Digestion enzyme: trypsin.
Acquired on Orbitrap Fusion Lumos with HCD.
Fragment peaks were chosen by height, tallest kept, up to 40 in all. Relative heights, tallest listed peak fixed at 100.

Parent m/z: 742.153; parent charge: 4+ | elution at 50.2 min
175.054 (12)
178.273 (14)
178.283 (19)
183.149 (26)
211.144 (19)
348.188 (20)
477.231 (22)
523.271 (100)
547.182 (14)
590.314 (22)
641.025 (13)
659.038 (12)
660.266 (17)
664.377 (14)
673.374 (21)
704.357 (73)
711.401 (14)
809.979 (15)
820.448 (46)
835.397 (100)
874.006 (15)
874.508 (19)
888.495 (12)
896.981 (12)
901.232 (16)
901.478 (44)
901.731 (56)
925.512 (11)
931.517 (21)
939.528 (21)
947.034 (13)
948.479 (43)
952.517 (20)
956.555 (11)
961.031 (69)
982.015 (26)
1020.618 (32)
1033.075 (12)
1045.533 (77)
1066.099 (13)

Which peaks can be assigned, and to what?
y3 348.188; y4 477.231; y5 590.314; y6 704.357; y7 835.397; y8 948.479; y9 1045.533; y9++ 523.271; y18++ 1033.075; y23+++ 888.495; b1 175.054; b4 547.182; b5 660.266; b16++ 961.031; b16+++ 641.025; b17+++ 673.374; b18++ 1066.099; b16-NH3++ 952.517; PI-CO internal 183.149; PI internal 211.144

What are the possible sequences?
1. (+43.01)-MQDELLKPISRKVPELPLMNLENSK: 85%